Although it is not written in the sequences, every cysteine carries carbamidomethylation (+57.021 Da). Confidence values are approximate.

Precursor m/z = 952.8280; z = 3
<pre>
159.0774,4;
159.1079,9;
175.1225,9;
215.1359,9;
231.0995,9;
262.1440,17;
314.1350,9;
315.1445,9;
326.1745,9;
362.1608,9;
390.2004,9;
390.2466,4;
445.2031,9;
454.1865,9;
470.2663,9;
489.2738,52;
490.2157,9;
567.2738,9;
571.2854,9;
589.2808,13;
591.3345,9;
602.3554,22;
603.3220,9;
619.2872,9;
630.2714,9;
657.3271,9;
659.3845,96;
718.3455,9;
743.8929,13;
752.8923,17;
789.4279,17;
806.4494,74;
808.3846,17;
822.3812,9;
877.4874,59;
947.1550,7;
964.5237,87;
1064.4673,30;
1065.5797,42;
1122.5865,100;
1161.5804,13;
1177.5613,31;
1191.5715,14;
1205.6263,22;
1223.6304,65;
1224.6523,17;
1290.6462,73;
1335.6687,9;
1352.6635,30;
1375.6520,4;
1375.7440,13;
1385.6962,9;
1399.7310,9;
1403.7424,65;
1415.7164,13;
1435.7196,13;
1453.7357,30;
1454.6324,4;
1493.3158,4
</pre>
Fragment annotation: {"159.0774": "TG internal", "489.2738": "y4", "589.2808": "b10²⁺", "602.3554": "y5", "603.3220": "y12-H2O²⁺", "659.3845": "y6", "743.8929": "b13-H2O²⁺", "752.8923": "b13²⁺", "789.4279": "y7-NH3", "806.4494": "y7", "877.4874": "y8", "947.1550": "p-NH3³⁺", "964.5237": "y9", "1064.4673": "b9", "1065.5797": "y10", "1122.5865": "y11", "1177.5613": "b10", "1205.6263": "y12-H2O", "1223.6304": "y12", "1290.6462": "b11", "1335.6687": "y24²⁺", "1352.6635": "y13", "1385.6962": "b12-H2O", "1403.7424": "b12", "1435.7196": "y14-H2O", "1453.7357": "y14"}
Match: VSSWFREGDIIITETGTSAFGIVQSR
Confidence in the match: probable
Modified residues: none
Chemical formula: C127H198N34O41
Precursor mass error: +5.9 ppm
Share of listed intensity explained: 76%
Residues whose order the peaks leave open: V1-S2, S3-D9, V23-R26

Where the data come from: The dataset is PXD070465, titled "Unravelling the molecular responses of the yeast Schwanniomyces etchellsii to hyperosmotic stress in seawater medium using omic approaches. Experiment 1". Experimental condition: organism: Schwanniomyces etchellsii; strain: CECT 11406; material: yeast cells. Proteins were digested with trypsin. Recorded on TripleTOF 6600+.